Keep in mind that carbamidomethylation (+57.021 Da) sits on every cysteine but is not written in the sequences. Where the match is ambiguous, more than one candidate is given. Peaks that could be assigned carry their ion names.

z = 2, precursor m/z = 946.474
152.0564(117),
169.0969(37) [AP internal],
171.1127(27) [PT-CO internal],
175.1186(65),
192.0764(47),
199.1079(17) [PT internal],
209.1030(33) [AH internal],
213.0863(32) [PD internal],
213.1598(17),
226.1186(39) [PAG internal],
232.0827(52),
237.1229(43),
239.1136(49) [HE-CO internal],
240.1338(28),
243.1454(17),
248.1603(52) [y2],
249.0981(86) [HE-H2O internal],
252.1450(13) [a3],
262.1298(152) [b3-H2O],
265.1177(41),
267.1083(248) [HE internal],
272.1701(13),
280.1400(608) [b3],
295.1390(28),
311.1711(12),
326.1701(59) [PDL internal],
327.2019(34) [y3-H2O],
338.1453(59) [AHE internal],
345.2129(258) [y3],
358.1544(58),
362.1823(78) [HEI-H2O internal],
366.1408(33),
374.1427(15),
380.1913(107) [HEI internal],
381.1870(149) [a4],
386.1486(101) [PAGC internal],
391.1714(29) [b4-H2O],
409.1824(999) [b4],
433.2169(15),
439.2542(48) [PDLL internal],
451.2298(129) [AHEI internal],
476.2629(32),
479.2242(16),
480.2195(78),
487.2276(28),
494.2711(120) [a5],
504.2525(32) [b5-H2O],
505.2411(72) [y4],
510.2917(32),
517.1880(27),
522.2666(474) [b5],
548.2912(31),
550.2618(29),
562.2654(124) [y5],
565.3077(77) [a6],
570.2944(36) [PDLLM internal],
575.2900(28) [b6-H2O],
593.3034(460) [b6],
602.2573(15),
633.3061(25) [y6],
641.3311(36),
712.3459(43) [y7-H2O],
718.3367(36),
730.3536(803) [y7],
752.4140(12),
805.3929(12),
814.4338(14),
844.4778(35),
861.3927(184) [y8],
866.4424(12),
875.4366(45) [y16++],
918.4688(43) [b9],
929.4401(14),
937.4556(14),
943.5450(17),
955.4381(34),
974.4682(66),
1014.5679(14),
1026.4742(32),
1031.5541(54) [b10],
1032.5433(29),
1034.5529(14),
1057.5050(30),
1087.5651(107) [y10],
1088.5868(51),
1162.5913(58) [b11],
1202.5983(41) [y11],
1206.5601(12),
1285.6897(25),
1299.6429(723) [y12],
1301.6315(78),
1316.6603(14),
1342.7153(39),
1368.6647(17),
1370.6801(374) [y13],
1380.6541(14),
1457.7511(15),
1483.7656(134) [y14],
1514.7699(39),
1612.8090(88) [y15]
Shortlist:
1) AAHEIAPDLLMPAGCPTK 99%
Formula: C82H134N22O25S2
Calculated mass: 1890.9332 Da
Matched intensity: 82%
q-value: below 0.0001
Organism: Ruegeria pomeroyi

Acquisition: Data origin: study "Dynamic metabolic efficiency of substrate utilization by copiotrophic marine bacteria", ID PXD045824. The study covers Alteromonas macleodii and Ruegeria pomeroyi DSS-3. Experimental condition: strain: DSS-3; material: cells; medium: glucose + acetate. Proteins were digested with trypsin. The spectra were recorded on Orbitrap Fusion.